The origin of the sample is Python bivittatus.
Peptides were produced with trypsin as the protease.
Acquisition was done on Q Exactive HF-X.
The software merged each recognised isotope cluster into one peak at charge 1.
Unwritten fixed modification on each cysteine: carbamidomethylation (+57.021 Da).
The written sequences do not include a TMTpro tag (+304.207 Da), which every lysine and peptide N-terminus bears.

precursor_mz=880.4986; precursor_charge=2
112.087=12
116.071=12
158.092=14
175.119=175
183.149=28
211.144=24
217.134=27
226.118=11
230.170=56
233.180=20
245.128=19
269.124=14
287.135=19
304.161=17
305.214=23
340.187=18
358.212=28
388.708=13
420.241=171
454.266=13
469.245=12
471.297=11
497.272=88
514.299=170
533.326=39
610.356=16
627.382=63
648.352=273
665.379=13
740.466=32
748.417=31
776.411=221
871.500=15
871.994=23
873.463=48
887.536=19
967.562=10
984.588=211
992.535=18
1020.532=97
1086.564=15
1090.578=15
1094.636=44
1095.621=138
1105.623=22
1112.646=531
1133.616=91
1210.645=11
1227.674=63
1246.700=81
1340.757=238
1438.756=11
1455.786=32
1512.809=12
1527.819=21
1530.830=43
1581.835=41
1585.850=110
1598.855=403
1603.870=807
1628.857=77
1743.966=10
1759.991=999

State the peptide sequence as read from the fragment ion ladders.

Converting the precursor at m/z 880.4986 (2+) to neutral mass gives 1758.983 Da.

Series: y; read from: C-terminus; start: water plus a proton (19.018):
y1 175.119: +156.101 = R
y2 304.161: +129.042 = E
y4 514.299: +210.138 = tentatively L/I + P, order unknown
y5 627.382: +113.083 = L/I
y6 740.466: +113.084 = L/I
y7 887.536: +147.070 = F
y8 984.588: +97.052 = P
y9 1112.646: +128.058 = Q
y10 1227.674: +115.028 = D
y11 1340.757: +113.083 = L/I
The whole peptide (MH+) lies 419.23 above the last y ion, matching D with the terminal +304.21

Here is the b series, read from the N-terminus and starting from a proton (1.007):
b1 420.241: +419.234 = D with the terminal +304.21
b2 533.326: +113.085 = L/I
b3 648.352: +115.026 = D
b4 776.411: +128.059 = Q
b5 873.463: +97.052 = P
b6 1020.532: +147.069 = F
b7 1133.616: +113.084 = L/I
b8 1246.700: +113.084 = L/I

Putting the steps together: DLDQPFLL<gap 210.138>ER. This is not a full sequence. Leu and Ile weigh the same, so both are written L.

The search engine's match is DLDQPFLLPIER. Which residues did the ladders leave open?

- PI: calculated 210.137, observed 210.138
Whole peptide: calculated 1758.984 Da, measured 1758.983.

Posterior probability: 0.99
Assignments: y1+ = 175.119, y2+ = 304.161, y4+ = 514.299, y5+ = 627.382, y6+ = 740.466, y7+ = 887.536, y8+ = 984.588, y9+ = 1112.646, y10+ = 1227.674, y11+ = 1340.757, b1+ = 420.241, b2+ = 533.326, b3+ = 648.352, b4+ = 776.411, b5+ = 873.463, b6+ = 1020.532, b7+ = 1133.616, b8+ = 1246.700, y1-NH3+ = 158.092, y2-NH3+ = 287.135, y4-NH3+ = 497.272, y5-NH3+ = 610.356, y8-NH3+ = 967.562, y9-H2O+ = 1094.636, y9-NH3+ = 1095.621, y10-NH3+ = 1210.645, a4+ = 748.417, a6+ = 992.535, a7+ = 1105.623, parent-H2O++ = 871.500, parent+ = 1759.991, internal LP-CO = 183.149, internal LP = 211.144, internal PF-CO = 217.134, internal QP = 226.118, internal PF = 245.128, internal PIE = 340.187, internal PFL = 358.212, internal PFLL = 471.297, Imm-R-NH3 = 112.087, cleaved tag = 305.214, parent-H2O++ M+1 = 871.994